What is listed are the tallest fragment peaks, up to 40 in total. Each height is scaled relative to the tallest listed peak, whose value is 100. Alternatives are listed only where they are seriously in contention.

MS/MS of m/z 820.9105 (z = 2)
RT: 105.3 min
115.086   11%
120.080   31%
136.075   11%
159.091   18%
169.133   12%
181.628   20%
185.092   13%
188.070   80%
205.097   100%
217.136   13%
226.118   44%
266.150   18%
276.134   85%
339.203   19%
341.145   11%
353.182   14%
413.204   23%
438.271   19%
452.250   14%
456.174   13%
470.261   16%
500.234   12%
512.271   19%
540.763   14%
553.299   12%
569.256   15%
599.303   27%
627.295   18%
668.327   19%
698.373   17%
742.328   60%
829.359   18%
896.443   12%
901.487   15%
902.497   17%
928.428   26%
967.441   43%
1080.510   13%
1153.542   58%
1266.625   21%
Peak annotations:
- 159.091: Imm-W
- 185.092: SP internal
- 205.097: y1
- 226.118: PQ internal
- 266.150: b3-18
- 276.134: y2
- 339.203: PQL internal
- 341.145: DPQ internal
- 353.182: b4-18
- 413.204: PSVE internal
- 438.271: PQLV internal
- 452.250: b5-18
- 456.174: DDPQ internal
- 470.261: b5
- 512.271: PSVEV internal
- 599.303: b6
- 627.295: PSVEVD internal
- 698.373: b7
- 928.428: b9
- 1153.542: b11
- 1266.625: b12
Proposed sequence: VSPSVEVDDPQLVAW 99%
PTMs: none
Elemental formula: C74H113N17O25
Calculated mass: 1639.8094 Da
Precursor mass error: -1.8 ppm
Bonds covered: 8 of 14
Cleavage: one end was not made by the enzyme
Residues the ladder does not order: V1-V5, P10-Q11

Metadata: The sample derives from Arabidopsis thaliana. The sample: genotype: DCS2 overexpression (YFP tag); treatment: immunoprecipitation bait DCS2 (YFP tag). Digest: trypsin. MS/MS on Orbitrap Fusion, fragmentation by HCD.